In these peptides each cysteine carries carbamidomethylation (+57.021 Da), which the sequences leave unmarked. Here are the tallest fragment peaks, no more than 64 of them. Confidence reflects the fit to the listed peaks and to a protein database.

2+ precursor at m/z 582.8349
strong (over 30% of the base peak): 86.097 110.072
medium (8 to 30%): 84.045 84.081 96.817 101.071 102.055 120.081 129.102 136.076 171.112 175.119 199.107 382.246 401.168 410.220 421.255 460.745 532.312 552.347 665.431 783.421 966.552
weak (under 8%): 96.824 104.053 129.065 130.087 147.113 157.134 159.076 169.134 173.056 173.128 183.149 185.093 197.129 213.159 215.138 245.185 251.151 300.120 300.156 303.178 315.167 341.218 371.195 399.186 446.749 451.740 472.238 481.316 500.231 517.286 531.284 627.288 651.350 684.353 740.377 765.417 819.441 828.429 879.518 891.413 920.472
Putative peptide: TPSDVLAVHLL (0.99)
Formula: C53H89N13O16
Calculated mass: 1163.6550 Da
Precursor error: +0.2 ppm
Explained intensity: 64%
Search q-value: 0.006
Observed mass: 1163.655 Da
Peptide ends: one end was not made by the enzyme
Peak annotations: y2 (245.185), y3 (382.246), y4 (481.316), y5 (552.347), y6 (665.431), y8 (879.518), y9 (966.552), y10++ (532.312), b2 (199.107), b4 (401.168), b5 (500.231), b7 (684.353), b8 (783.421), b9 (920.472), b9++ (460.745), b10++ (517.286), b8-H2O (765.417), b9-H2O++ (451.740), a2 (171.112), a5 (472.238), internal PS (185.093), internal VL (213.159), internal HL (251.151), internal PSD (300.120), internal PSDV (399.186), internal LAVH (421.255), imm(L/I) (86.097), imm(H) (110.072)

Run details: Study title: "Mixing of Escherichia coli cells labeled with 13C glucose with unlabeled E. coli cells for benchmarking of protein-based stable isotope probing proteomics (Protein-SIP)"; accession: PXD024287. The origin of the sample is Escherichia coli. Recorded for this sample: strain: K-12; material: cell pellet; medium: M9 minimal medium with glucose. The proteins underwent trypsin digestion. The spectra come from Q Exactive Plus, and fragmentation was by HCD.